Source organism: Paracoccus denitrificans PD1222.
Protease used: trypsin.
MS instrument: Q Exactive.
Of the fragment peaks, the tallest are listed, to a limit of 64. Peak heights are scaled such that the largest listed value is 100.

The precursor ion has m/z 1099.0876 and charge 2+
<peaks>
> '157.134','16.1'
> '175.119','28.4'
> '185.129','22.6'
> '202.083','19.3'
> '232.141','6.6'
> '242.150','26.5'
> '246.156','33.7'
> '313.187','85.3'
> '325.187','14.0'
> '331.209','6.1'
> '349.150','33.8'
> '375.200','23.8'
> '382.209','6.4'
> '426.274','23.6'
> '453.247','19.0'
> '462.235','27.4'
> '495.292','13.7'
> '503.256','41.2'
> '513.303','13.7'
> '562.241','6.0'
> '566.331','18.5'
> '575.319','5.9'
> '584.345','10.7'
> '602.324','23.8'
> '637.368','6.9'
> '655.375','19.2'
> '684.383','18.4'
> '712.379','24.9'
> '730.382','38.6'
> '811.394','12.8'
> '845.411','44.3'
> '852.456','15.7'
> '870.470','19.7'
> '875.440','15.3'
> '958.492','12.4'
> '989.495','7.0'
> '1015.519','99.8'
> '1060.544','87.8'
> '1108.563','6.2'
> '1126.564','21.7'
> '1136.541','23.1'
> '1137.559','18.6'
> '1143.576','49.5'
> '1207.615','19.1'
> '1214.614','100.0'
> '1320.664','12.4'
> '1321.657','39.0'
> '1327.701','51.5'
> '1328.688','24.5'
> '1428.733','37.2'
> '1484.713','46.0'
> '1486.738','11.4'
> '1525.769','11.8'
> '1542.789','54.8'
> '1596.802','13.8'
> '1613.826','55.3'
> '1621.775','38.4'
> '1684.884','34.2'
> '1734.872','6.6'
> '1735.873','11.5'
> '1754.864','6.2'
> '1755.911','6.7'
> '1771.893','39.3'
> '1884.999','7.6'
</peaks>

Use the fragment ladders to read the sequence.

Precursor: m/z 1099.0876; charge: 2+; neutral mass: 2196.161 Da.

The y series goes from the C-terminus, and its starting value is water plus a proton (19.018):
y1 175.119: +156.101 = R
y2 246.156: +71.037 = A
y3 375.200: +129.044 = E
y4 503.256: +128.056 = Q
y5 602.324: +99.068 = V
y6 730.382: +128.058 = Q
y7 845.411: +115.029 = D
y8 958.492: +113.081 = L/I
y9 1015.519: +57.027 = G
y10 1143.576: +128.057 = Q
y11 1214.614: +71.038 = A
y12 1327.701: +113.087 = L/I
y13 1428.733: +101.032 = T
y14 1542.789: +114.056 = N
y15 1613.826: +71.037 = A
y17 1771.893: +158.067 = a gap consistent with A + S, or G + T
From the last y ion to the intact peptide (MH+): 425.27 = an unassigned stretch

b series, read from the N-terminus, beginning at a proton (1.007):
b2 185.129: +184.122 = a gap consistent with A + L/I
b3 313.187: +128.058 = Q
b4 426.274: +113.087 = L/I
b5 513.303: +87.029 = S
b6 584.345: +71.042 = A
b7 655.375: +71.030 = A
b9 870.470: +215.095 = a gap consistent with N + T, or Q + S

These steps get as far as (184.122 Da)QLSAANTLAQGLDQVQEAR, leaving the gaps open. L = Leu or Ile.

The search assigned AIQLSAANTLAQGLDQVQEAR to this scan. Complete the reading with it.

The gap of 184.122 is AI, calculated 184.121.
Total: 2196.150 Da calculated, 2196.161 Da from the precursor.

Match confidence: high
Matched peaks: 157.13: a2, 175.12: y1, 185.13: b2, 242.15: internal-IQ, 246.16: y2, 313.19: b3, 375.20: y3, 426.27: b4, 495.29: b5-H2O, 503.26: y4, 513.30: b5, 566.33: b6-H2O, 584.35: b6, 602.32: y5, 637.37: b7-H2O, 655.38: b7, 712.38: y6-H2O, 730.38: y6, 845.41: y7, 852.46: b9-H2O, 870.47: b9, 958.49: y8, 1015.52: y9, 1143.58: y10, 1214.61: y11, 1327.70: y12, 1428.73: y13, 1525.77: y14-NH3, 1542.79: y14, 1596.80: y15-NH3, 1613.83: y15, 1754.86: y17-NH3, 1771.89: y17